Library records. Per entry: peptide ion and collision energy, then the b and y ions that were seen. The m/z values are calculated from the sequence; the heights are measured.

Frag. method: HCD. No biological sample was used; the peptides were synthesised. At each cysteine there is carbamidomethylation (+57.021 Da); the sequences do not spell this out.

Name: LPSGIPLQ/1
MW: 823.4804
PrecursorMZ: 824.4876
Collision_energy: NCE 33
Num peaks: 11
211.144 29 b(2)
260.160 35 y(2)
298.176 6 b(3)
355.198 37 b(4)
357.213 2 y(3)
468.282 7 b(5)
470.297 41 y(4)
527.319 26 y(5)
565.334 31 b(6)
614.351 7 y(6)
711.404 100 y(7)

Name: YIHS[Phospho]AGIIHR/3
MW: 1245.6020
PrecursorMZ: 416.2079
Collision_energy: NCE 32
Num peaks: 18
156.593 13 y(2)²⁺
175.119 56 y(1)
213.135 18 y(3)²⁺
269.677 3 y(4)²⁺
298.187 3 y(5)²⁺
312.178 89 y(2)
414.214 11 b(3)
425.262 100 y(3)
485.735 11 y(8)²⁺
538.346 11 y(4)
542.277 2 y(9)²⁺
581.212 1 b(4)
595.367 18 y(5)
652.249 1 b(5)
666.405 17 y(6)
709.271 20 b(6)
822.355 2 b(7)
833.403 5 y(7)

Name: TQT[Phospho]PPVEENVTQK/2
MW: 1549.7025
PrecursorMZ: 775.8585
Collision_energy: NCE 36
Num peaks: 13
147.113 36 y(1)
230.114 24 b(2)
275.171 28 y(2)
376.219 39 y(3)
411.128 7 b(3)
522.272 23 y(9)²⁺
570.798 100 y(10)²⁺
589.330 18 y(5)
718.373 22 y(6)
847.416 37 y(7)
946.484 16 y(8)
1043.537 81 y(9)
1140.589 93 y(10)

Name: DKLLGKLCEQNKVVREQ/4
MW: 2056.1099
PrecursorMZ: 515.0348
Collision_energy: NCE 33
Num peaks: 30
147.076 71 y(1)
244.129 45 b(2)
315.682 5 y(5)²⁺
357.213 19 b(3)
379.730 7 y(6)²⁺
432.220 17 y(3)
468.242 7 y(11)³⁺
470.297 6 b(4)
500.780 8 y(8)²⁺
509.617 6 b(13)³⁺
510.940 6 y(12)³⁺
529.289 5 b(9)²⁺
529.947 30 y(13)³⁺
531.289 100 y(4)
565.302 9 y(9)²⁺
567.642 59 y(14)³⁺
593.318 10 b(10)²⁺
605.337 68 y(15)³⁺
630.357 71 y(5)
637.688 6 b(16)³⁺
645.317 49 y(10)²⁺
648.035 9 y(16)³⁺
650.340 6 b(11)²⁺
655.414 5 b(6)
701.859 35 y(11)²⁺
714.387 6 b(12)²⁺
758.452 8 y(6)
794.417 49 y(13)²⁺
850.959 13 y(14)²⁺
872.495 6 y(7)

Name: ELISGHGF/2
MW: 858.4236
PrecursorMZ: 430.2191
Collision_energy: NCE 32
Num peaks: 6
166.086 50 y(1)
243.134 12 b(2)
360.167 47 y(3)
417.188 23 y(4)
504.220 100 y(5)
617.304 26 y(6)

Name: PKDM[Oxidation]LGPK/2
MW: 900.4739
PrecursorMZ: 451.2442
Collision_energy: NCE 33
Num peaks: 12
147.113 38 y(1)
226.155 42 b(2)
244.166 52 y(2)
301.187 41 y(3)
341.182 8 b(3)
402.718 25 y(7)²⁺
414.271 17 y(4)
488.217 4 b(4)
561.307 18 y(5)
658.323 18 b(6)
676.333 100 y(6)
804.428 70 y(7)

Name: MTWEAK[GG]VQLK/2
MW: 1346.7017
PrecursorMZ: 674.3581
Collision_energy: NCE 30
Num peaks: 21
147.113 19 y(1)
233.095 29 b(2)
260.197 16 y(2)
388.255 19 y(3)
400.753 3 y(6)²⁺
419.175 7 b(3)
465.274 1 y(7)²⁺
487.324 34 y(4)
548.217 8 b(4)
558.314 64 y(8)²⁺
608.838 22 y(9)²⁺
619.254 4 b(5)
729.462 37 y(5)
800.499 100 y(6)
861.392 5 b(6)
929.541 92 y(7)
960.461 3 b(7)
1088.519 3 b(8)
1115.621 60 y(8)
1201.603 3 b(9)
1216.668 13 y(9)

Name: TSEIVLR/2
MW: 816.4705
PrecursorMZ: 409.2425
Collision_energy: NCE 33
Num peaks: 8
175.119 65 y(1)
189.087 41 b(2)
288.203 31 y(2)
318.130 7 b(3)
387.271 60 y(3)
500.355 88 y(4)
629.398 100 y(5)
716.430 49 y(6)

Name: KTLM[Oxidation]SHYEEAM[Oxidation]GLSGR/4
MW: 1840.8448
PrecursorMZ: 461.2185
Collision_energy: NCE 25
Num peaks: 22
160.090 2 y(3)²⁺
175.119 5 y(1)
216.632 2 y(4)²⁺
232.140 9 y(2)
318.660 9 y(6)²⁺
319.172 100 y(3)
379.174 1 b(9)³⁺
402.854 2 b(10)³⁺
432.257 11 y(4)
439.215 1 b(7)²⁺
451.865 19 b(11)³⁺
470.872 8 b(12)³⁺
489.278 67 y(5)
503.737 7 b(8)²⁺
537.578 2 b(14)³⁺
568.258 35 b(9)²⁺
603.777 91 b(10)²⁺
636.313 3 y(6)
677.294 13 b(11)²⁺
705.805 55 b(12)²⁺
714.360 2 b(6)
877.424 1 b(7)